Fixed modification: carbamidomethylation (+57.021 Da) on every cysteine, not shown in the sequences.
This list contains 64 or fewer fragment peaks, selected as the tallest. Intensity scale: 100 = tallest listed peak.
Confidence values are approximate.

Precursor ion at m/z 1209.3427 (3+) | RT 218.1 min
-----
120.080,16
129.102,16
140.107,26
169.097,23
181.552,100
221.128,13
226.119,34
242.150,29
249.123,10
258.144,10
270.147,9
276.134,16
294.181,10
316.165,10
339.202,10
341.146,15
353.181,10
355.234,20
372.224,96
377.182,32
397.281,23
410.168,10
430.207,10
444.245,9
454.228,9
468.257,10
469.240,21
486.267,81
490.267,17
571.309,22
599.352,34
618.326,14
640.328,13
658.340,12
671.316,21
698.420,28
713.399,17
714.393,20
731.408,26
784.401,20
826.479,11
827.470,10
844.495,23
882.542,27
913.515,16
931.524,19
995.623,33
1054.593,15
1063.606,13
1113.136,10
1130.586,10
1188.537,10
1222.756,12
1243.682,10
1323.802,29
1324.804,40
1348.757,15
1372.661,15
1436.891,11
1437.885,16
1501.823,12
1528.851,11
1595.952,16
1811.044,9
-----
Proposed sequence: TFQLQLLSPSSSIVPAFNTGTITQVIK(+56.03)VLNPQK
Assignment confidence: 90%
Chemical formula: C166H273N41O49
Monoisotopic mass: 3625.0131 Da
Explained intensity: 69%
Bond coverage: 17 of 32
Organism: Homo sapiens
Observed mass: 3625.006 Da
Order not shown by the fragments: T1-F2, P9-V14, P15-T21, Q24-V25, P31-K33
Matched peaks: y_3 = 372.224 | y_4 = 486.267 | y_11 isotope = 1324.804 | y_5 = 599.352 | internal PQ = 226.119 | y_8 = 995.623 | b_3 = 377.182 | internal QL = 242.150 | y_11 = 1323.802 | y_6 = 698.420 | y_7 = 882.542 | b_6 = 731.408 | b_7 = 844.495 | internal VIK(+56.03) = 397.281 | internal PA = 169.097 | internal PSSSIV = 571.309 | y_4-NH3 = 469.240 | internal LQL = 355.234 | b_8 = 931.524 | b_4 = 490.267 | b_6-H2O = 713.399 | internal FQ = 276.134 | y_1-H2O = 129.102 | immonium F = 120.080 | y_12 isotope = 1437.885 | b_8-H2O = 913.515 | y_19-NH3++ = 1054.593 | b_5 = 618.326 | a_2 = 221.128 | b_14 = 1501.823 | y_10 = 1222.756 | b_7-H2O = 826.479 | y_12 = 1436.891 | b_2 = 249.123 | y_4-H2O = 468.257 | internal PAFN = 430.207 | internal PAF = 316.165 | y_2-NH3 = 258.144 | b_7-NH3 = 827.470 | internal TITQ = 444.245

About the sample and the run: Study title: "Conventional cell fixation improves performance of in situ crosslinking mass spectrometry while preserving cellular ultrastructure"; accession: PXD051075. Organisms in this study: Escherichia coli and Homo sapiens. Recorded for this sample: strain: A549; material: cells; treatment: no fixation; dose: 1 mM labeling reagent; time: 30 min labeling; medium: Ham's F-12K with 10% FBS. The sample was digested using trypsin. Which instrument and fragmentation? Orbitrap Eclipse and HCD.